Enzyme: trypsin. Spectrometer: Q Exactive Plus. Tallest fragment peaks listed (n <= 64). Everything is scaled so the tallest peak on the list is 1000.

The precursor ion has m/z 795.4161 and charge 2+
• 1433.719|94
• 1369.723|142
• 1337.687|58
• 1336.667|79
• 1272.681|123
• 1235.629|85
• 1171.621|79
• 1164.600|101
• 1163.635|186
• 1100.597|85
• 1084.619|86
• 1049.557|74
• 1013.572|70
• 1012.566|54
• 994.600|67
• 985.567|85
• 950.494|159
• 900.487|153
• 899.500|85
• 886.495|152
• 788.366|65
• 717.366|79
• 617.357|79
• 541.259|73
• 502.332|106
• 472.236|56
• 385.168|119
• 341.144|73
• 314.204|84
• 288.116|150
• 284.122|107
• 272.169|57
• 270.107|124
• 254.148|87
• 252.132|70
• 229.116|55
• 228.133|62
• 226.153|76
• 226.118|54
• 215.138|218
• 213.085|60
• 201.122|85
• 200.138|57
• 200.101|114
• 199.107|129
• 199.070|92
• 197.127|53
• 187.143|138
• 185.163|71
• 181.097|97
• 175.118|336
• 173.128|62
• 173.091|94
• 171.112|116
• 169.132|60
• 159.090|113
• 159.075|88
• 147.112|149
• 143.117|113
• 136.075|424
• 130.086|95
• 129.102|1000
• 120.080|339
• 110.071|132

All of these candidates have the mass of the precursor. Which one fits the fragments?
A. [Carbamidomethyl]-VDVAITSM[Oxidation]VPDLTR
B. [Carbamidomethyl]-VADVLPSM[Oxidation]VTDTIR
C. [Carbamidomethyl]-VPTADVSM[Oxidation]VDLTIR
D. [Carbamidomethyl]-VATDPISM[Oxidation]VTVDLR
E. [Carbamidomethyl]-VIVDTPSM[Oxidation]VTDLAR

Which one? C, [Carbamidomethyl]-VPTADVSM[Oxidation]VDLTIR.

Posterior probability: 0.85
Peak labels: [(129.102, "a1"), (175.118, "y1"), (950.494, "y8"), (886.495, "y8-CH4SO"), (288.116, "int(TAD)"), (1369.723, "y13-CH4SO"), (270.107, "int(TAD-H2O)"), (1272.681, "y12-CH4SO"), (385.168, "int(PTAD)"), (502.332, "y4"), (1164.600, "y10"), (1433.719, "y13"), (254.148, "b2"), (985.567, "y9-CH4SO"), (1235.629, "y11"), (617.357, "y5"), (717.366, "y13²⁺"), (1336.667, "y12"), (1171.621, "y11-CH4SO"), (226.153, "a2"), (1049.557, "y9"), (541.259, "b5")]